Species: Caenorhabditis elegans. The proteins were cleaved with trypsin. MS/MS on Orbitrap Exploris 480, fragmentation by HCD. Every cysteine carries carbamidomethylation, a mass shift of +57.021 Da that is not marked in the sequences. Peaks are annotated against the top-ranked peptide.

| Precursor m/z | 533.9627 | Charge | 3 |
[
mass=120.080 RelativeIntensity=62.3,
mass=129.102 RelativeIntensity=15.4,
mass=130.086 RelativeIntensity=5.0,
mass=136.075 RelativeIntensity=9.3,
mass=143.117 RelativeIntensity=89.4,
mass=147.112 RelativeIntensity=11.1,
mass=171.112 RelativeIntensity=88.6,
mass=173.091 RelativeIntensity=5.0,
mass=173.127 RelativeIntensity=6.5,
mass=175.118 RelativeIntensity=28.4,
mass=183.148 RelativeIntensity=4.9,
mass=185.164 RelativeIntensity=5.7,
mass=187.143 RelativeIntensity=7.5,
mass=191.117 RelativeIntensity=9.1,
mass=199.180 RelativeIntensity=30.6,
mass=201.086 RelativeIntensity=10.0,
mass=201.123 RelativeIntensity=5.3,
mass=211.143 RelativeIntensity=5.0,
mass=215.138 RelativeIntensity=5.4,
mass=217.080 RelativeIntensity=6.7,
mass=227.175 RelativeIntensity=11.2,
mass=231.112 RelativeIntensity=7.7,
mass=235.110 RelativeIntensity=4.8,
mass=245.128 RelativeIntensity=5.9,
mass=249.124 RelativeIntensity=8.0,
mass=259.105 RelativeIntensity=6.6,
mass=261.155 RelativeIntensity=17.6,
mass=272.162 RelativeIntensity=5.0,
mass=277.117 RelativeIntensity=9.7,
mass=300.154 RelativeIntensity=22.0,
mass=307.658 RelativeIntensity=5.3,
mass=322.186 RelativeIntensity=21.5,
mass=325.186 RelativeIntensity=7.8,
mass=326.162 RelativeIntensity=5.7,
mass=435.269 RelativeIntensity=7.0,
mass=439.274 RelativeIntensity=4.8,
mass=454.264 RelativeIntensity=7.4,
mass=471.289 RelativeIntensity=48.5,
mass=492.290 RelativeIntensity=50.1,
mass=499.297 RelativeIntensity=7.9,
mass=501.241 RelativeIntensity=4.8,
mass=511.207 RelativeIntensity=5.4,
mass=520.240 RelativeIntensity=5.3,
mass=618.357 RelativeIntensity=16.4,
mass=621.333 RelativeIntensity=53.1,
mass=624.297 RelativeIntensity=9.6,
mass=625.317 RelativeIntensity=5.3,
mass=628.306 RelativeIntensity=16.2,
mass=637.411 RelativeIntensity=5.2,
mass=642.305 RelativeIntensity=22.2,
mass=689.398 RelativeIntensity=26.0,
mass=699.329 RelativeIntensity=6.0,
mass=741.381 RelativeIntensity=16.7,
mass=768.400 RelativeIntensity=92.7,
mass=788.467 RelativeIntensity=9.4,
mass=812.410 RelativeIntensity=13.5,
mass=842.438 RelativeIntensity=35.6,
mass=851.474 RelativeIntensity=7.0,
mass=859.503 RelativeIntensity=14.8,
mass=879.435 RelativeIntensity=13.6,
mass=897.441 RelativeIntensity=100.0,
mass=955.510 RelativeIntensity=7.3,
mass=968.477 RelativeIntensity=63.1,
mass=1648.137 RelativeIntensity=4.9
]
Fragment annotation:
imm(F) 120.080
y4 471.289
y6 689.398
b6 642.305
y2 261.155
b7 741.381
y5 618.357
y1-H2O 129.102
y8 859.503
b8 812.410
y1 147.112
b6-H2O 624.297
y7 788.467
internal PIN 325.186
y4-NH3 454.264
y1-NH3 130.086
b2 211.143
internal TVA 272.162
a2 183.148
Top candidate: LPESNTVAVAFPINK (confident)
Formula: C73H118N18O22 | Precursor error: -0.3 ppm | Explained intensity: 26% | Bonds covered: 9 of 14 | Protein match: Phenylalanine--tRNA ligase beta subunit (fars-3, Q19713) | Protein positions: 382-396